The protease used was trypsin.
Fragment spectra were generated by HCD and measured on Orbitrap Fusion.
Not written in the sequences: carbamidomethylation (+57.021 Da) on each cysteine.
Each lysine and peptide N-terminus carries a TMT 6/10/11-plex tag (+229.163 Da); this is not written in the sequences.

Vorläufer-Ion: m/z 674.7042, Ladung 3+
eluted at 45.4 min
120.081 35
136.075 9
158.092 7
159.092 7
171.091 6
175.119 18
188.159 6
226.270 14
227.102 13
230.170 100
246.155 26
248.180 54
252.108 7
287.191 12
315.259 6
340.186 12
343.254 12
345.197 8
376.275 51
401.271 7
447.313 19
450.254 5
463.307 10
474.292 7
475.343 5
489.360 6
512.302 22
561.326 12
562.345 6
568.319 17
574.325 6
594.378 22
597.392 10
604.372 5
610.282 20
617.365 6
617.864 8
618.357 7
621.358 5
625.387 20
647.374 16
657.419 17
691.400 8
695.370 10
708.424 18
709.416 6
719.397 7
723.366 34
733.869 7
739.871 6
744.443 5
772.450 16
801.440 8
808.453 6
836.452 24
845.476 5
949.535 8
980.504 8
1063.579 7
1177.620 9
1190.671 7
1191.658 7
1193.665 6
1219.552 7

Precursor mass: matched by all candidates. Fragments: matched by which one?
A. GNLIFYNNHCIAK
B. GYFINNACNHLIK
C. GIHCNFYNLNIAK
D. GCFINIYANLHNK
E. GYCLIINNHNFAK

The peptide is GYCLIINNHNFAK (E). Counting the matched b and y ions gives 3 for A, 4 for B, 3 for C, 2 for D and 13 for E.

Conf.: 0.99
Annotated peaks: {"y1": 376.275, "y2": 447.313, "y3": 594.378, "y4": 708.424, "y5": 845.476, "b1": 287.191, "b2": 450.254, "b3": 610.282, "b4": 723.366, "b5": 836.452, "b6": 949.535, "b7": 1063.579, "b8": 1177.620, "y4-NH3": 691.400, "a4": 695.370, "a5": 808.453, "imm F": 120.081, "imm Y": 136.075, "intact tag": 230.170}